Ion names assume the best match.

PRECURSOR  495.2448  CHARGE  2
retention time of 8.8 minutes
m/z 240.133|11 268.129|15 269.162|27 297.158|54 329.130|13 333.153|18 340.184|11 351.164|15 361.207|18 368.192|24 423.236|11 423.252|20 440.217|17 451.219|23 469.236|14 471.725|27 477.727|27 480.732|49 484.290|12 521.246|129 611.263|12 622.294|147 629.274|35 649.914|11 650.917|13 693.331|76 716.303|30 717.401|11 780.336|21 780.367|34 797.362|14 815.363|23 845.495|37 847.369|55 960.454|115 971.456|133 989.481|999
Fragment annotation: y4 (521.246), y5 (622.294), y6 (693.331), b4 (297.158), b5 (368.192), b6 (469.236), b7 (629.274), b8 (716.303), b9 (815.363), b6-H2O (451.219), b7-H2O (611.263), b9-H2O (797.362), a4 (269.162), precursor (989.481), internal IGS[Dehydrated] (240.133)
Putative peptide: GIGS[Dehydrated]ATC[Carbamidomethyl]SVR (0.40); alternatively GLGS[Dehydrated]ATC[Carbamidomethyl]SVR (0.05)
Neutral mass: 988.475 Da

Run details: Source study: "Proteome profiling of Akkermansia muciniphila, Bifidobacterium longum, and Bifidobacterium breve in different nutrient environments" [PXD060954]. The material is from Akkermansia muciniphila ATCC BAA-835. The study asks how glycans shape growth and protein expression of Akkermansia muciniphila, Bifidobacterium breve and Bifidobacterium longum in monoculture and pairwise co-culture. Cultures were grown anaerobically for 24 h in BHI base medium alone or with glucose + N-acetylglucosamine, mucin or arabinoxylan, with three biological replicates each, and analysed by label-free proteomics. Sample conditions: strain: ATCC BAA-835; treatment: monoculture; medium: BHI base medium; material: cell pellet; time: 24 h. The digesting enzyme was trypsin. The instrument was timsTOF Pro.